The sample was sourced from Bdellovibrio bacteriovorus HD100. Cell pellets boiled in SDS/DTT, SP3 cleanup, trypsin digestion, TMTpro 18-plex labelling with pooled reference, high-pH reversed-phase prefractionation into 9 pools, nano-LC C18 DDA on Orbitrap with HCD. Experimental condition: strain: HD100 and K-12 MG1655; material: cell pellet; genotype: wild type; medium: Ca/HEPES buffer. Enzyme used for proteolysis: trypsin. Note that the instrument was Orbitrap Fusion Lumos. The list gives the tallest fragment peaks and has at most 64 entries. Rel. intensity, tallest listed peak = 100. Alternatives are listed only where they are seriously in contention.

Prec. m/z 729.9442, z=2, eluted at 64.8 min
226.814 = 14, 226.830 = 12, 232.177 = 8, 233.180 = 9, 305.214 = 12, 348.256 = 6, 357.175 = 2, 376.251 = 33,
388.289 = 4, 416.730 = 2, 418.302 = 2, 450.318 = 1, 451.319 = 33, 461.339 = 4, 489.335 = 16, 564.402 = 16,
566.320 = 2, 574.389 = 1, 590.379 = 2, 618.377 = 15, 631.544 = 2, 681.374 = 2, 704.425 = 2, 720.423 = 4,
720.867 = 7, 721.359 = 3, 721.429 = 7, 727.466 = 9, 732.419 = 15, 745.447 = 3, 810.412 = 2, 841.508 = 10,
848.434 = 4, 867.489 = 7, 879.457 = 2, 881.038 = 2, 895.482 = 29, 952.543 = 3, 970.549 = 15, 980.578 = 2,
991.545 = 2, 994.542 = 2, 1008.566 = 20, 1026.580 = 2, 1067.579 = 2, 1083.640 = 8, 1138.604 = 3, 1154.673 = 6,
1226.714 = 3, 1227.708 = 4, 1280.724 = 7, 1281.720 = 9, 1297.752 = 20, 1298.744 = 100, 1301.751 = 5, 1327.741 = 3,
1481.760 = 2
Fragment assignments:
451.319: y1
564.402: y2
727.466: y3
841.508: y4
970.549: y5
1083.640: y6
376.251: b1
489.335: b2
618.377: b3
732.419: b4
895.482: b5
1008.566: b6
952.543: y5-H2O
991.545: b6-NH3
348.256: a1
461.339: a2
590.379: a3
704.425: a4
867.489: a5
721.429: p-NH3 2+
357.175: internal IEN
305.214: intact tag
Candidate: (tmtpro)-AIENYIK(tmtpro)
Confidence: 99%
Close rivals: n/a
Modified residues: a TMTpro tag on the N-terminus and a TMTpro tag on K7; Explained intensity: 51%; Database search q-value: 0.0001; Order taken from the database: none